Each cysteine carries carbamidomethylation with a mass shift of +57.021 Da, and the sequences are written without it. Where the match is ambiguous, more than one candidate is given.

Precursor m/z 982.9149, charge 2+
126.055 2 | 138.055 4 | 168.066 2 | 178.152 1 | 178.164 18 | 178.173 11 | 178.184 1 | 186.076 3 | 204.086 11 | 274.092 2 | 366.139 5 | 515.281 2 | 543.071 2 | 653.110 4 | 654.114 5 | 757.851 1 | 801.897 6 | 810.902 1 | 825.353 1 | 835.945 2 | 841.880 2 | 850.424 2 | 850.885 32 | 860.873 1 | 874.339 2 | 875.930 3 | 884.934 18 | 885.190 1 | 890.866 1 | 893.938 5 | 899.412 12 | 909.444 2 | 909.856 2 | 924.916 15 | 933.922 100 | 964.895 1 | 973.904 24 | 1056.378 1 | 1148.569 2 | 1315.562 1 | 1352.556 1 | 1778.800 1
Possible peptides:
1. S(+79.97)PGEAKS(+79.97)PAAVKS(+79.97)PAEAK (very high)
Formula: C74H128N21O35P3
Theoretical neutral mass: 1963.8095 Da
Protein's organism: Mus musculus
Peak assignments: precursor-H3PO4^2 at 933.922, y16^2 at 850.885, precursor-H2O^2 at 973.904, y17^2 at 899.412, y16-H3PO4^2 at 801.897, y11 at 1148.569, y17-H3PO4^2 at 850.424, y5 at 515.281, b17^2 at 909.856, b16^2 at 874.339, y16-H2O^2 at 841.880, y8 at 909.444, y14^2 at 757.851, b16-H3PO4^2 at 825.353, y12 at 1315.562, b17-H3PO4^2 at 860.873, b13-H3PO4 at 1352.556, b10 at 1056.378

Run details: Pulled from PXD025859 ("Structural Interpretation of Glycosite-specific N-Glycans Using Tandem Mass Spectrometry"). Conditions of this sample: organism: Mus musculus; material: brain; treatment: untreated; extract: C18 desalting, MAX then HILIC glycopeptide enrichment. Peptides were generated by digestion with trypsin. Measured on Orbitrap Fusion Lumos (HCD).